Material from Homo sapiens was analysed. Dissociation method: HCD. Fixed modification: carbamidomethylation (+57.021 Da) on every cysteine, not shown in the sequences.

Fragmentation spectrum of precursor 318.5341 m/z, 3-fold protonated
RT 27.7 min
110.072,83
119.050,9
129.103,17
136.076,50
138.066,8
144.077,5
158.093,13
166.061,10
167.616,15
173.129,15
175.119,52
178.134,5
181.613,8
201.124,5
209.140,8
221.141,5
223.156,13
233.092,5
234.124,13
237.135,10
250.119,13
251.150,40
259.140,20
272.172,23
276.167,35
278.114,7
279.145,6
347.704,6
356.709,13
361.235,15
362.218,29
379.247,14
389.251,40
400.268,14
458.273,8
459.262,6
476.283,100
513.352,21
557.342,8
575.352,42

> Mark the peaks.
110.072: H immonium
158.093: y1-NH3
173.129: internal-SL-CO
175.119: y1
181.613: b3-NH3²⁺
201.124: internal-SL
209.140: internal-HV-CO
223.156: internal-LH-CO
237.135: internal-HV
251.150: internal-LH
259.140: y2-NH3
276.167: y2
347.704: y6-H2O²⁺
356.709: y6²⁺
361.235: b3-H2O
362.218: b3-NH3
379.247: b3
389.251: y3
458.273: y4-H2O
459.262: y4-NH3
476.283: y4
557.342: y5-H2O
575.352: y5

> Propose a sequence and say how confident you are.
KLHVSLTR (99%)

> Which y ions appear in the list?
y1, y2, y3, y4, y5 and y6.

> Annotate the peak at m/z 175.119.
What appears at m/z 175.119 is y1, namely the last residue (R), charge 1+.